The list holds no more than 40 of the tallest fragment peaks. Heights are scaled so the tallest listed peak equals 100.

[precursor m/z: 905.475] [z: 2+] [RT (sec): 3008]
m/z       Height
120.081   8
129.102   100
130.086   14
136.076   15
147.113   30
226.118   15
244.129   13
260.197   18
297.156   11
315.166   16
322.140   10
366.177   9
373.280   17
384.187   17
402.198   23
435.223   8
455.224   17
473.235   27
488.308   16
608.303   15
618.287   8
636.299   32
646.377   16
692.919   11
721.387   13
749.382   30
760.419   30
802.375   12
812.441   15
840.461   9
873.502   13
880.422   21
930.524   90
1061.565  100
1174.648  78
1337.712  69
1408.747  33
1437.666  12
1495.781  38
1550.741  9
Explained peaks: 147.113 [y1 +K] | 260.197 [y2 +L] | 373.280 [y3 +L] | 488.308 [y4 +D] | 646.377 [y6 +SA] | 760.419 [y7 +N] | 873.502 [y8 +L] | 930.524 [y9 +G] | 1061.565 [y10 +M] | 1174.648 [y11 +L] | 1337.712 [y12 +Y] | 1408.747 [y13 +A] | 1495.781 [y14 +S] | 812.441 [y15(2+) +K] | 315.166 [b3 +ADK] | 402.198 [b4 +S] | 473.235 [b5 +A] | 636.299 [b6 +Y] | 749.382 [b7 +L] | 880.422 [b8 +M] | 1437.666 [b14] | 1550.741 [b15 +L] | 129.102 [y1-18] | 130.086 [y1-17] | 297.156 [b3-18] | 384.187 [b4-18] | 455.224 [b5-18] | 618.287 [b6-18] | 608.303 [a6] | 721.387 [a7] | 244.129 [DK internal] | 322.140 [SAY internal] | 435.223 [SAYL internal] | 136.076 [immonium Y]
Likeliest peptide: ADKSAYLMGLNSADLLK
Confidence: 0.99
Mods: none; Chemical formula: C79H132N20O26S; Monoisotopic mass: 1808.9342 Da; Matched intensity: 94%; Backbone bonds with an ion: 14 of 16; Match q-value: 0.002; Cleavage: one end was not made by the enzyme

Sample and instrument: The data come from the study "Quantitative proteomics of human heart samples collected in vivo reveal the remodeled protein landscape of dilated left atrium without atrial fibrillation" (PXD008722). Organism of origin: Homo sapiens. Sample details: material: right atrium biopsy; clinical group: mitral valve regurgitation; fraction: 7. Protease: trypsin. Data were collected with HCD fragmentation on Q Exactive.